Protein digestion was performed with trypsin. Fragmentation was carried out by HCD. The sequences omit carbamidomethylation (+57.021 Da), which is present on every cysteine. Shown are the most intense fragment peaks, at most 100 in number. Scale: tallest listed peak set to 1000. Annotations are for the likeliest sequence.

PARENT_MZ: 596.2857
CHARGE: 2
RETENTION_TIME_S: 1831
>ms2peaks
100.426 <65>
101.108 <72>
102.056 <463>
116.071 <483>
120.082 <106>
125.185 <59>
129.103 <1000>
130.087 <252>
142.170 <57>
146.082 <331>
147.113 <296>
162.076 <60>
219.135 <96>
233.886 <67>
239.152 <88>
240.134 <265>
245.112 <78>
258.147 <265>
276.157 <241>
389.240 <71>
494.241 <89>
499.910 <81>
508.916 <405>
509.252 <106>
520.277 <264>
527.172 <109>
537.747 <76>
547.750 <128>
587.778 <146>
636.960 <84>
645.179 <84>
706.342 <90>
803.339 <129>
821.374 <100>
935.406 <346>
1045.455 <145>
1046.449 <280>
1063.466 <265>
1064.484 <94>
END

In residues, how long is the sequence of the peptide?
Residues: 10.

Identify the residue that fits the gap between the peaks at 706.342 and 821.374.
The residue mass of aspartate (D) is 115.027, which matches the gap of 115.032.

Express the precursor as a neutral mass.
1190.557 Da; that is (m/z − 1.00728) times 2.

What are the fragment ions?
147.113 → y1
276.157 → y2
389.240 → y3
520.277 → y4
706.342 → y6
821.374 → y7
935.406 → y8
1063.466 → y9
803.339 → b7
1045.455 → b9
129.103 → y1-H2O
130.087 → y1-NH3
258.147 → y2-H2O
1046.449 → y9-NH3
239.152 → b2-H2O
240.134 → b2-NH3
101.108 → a1
587.778 → precursor-NH3^2+
102.056 → immonium E

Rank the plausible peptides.
KQNDGEMLEK
Confidence: 0.99

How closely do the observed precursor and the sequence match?
With a calculated m/z of 596.2873, the error comes to -2.8 ppm.

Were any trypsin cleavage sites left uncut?
1 in total, after K1.

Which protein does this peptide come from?
Calmegin (CLGN, O14967), residues 541 to 550.

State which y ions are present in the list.
y1, y2, y3, y4, y6, y7, y8 and y9.